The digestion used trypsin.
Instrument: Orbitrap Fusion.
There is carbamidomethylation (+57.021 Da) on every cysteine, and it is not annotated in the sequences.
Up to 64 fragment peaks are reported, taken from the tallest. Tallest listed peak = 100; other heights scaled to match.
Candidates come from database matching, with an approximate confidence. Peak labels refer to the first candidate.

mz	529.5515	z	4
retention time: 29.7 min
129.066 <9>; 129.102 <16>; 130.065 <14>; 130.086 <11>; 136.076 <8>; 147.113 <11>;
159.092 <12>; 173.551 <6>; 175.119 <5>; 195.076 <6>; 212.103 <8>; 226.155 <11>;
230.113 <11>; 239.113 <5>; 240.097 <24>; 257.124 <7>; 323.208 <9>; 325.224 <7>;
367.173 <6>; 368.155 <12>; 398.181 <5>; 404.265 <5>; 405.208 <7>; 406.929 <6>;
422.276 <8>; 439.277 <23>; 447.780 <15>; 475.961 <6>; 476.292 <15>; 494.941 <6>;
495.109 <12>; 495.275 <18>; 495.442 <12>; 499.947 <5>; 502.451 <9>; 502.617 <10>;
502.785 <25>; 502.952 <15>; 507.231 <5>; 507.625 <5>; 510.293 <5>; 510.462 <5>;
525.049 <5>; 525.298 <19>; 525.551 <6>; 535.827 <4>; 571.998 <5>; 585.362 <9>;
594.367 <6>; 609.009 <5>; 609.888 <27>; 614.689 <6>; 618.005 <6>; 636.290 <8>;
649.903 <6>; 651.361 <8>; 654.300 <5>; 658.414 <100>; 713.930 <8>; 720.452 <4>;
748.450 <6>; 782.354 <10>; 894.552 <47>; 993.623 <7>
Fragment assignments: y1 +K (147.113), y8 (894.552), y8^2 (447.780), y9 +V (993.623), y11^2 +PK (609.888), y11^3 (406.929), y12^2 +P (658.414), y12^3 (439.277), b2 +QQ (257.124), y1-18 (129.102), y1-17 (130.086), y12-17^2 (649.903), y13-17^2 (713.930), b2-18 (239.113), b2-17 (240.097), b3-18 (367.173), b3-17 (368.155), b5-18 (654.300), b6-18 (782.354), p-18^4 (525.049), p-17^4 (525.298), int. TQ-18 (212.103), int. PK (226.155), int. TQ (230.113), int. PPK (323.208), int. PKV (325.224), int. PPKV (422.276), immonium W (159.092), p-17^4 13C (525.551)
Possible sequences:
1. QQQWTQPPKVPQGRPIVK | 0.90
Elemental formula: C96H155N29O25 | Theoretical neutral mass: 2114.1749 Da | Error: +0.9 ppm | Precursor neutral mass: 2114.177 Da | Stretches of unproven order: Q3-Q6, P8-K9, P11-V17